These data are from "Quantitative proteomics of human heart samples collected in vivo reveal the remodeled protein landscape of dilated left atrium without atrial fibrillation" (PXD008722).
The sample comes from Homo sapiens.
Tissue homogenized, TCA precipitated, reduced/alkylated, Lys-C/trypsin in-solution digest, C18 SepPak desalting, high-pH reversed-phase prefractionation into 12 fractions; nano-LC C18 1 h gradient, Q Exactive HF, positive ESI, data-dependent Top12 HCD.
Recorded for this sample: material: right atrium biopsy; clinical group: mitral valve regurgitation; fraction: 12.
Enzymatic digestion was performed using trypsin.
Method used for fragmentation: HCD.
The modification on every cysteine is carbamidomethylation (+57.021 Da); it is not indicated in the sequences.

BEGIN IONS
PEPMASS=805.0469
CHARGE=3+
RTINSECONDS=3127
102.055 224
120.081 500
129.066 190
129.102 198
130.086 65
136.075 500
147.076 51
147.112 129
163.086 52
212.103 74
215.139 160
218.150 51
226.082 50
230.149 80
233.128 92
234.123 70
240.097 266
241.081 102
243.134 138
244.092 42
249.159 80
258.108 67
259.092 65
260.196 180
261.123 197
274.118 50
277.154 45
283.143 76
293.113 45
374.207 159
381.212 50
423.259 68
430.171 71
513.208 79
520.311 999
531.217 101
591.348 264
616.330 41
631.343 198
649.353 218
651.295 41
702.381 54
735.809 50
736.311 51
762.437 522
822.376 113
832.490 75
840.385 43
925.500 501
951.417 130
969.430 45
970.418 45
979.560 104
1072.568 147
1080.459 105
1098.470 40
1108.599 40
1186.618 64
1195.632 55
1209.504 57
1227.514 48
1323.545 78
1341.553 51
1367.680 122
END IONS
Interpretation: EQW(+3.99)TKYEEENFYLEPYLK
Probability correct: 0.90
Next best: none found
Modified residues: oxidation to kynurenine on W3 | Mass error: +1.1 ppm | Intensity explained: 82% | Bonds covered: 13 of 17 | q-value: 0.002 | Protein match: Cytochrome b-c1 complex subunit 7 (UQCRB, P14927) | Protein positions: 79-96 | Species: Homo sapiens | Measured neutral mass: 2412.119 Da
Fragment matches:
520.311 → y(4)
762.437 → y(6)
925.500 → y(7)
120.081 → F immonium
136.075 → Y immonium
240.097 → b(2)-H2O
102.055 → a(1)
649.353 → y(5)
631.343 → y(5)-H2O
129.102 → y(1)-H2O
261.123 → internal PY
260.196 → y(2)
215.139 → internal LE-CO
374.207 → internal PYL
1072.568 → y(8)
243.134 → internal LE
951.417 → b(7)-H2O
147.112 → y(1)
822.376 → b(6)-H2O
1080.459 → b(8)-H2O
241.081 → b(2)-NH3
531.217 → b(4)-H2O
233.128 → internal PY-CO
230.149 → internal TK
249.159 → internal YL-CO
1323.545 → b(10)-H2O
430.171 → b(3)-H2O
423.259 → y(3)
258.108 → b(2)
259.092 → internal EE
130.086 → y(1)-NH3
1186.618 → y(9)
1209.504 → b(9)-H2O
736.311 → b(11)-H2O(2+)+i
1341.553 → b(10)
735.809 → b(11)-H2O(2+)
226.082 → internal EN-H2O
1227.514 → b(9)
969.430 → b(7)
277.154 → internal YL
293.113 → internal YE
840.385 → b(6)
244.092 → internal EN
1098.470 → b(8)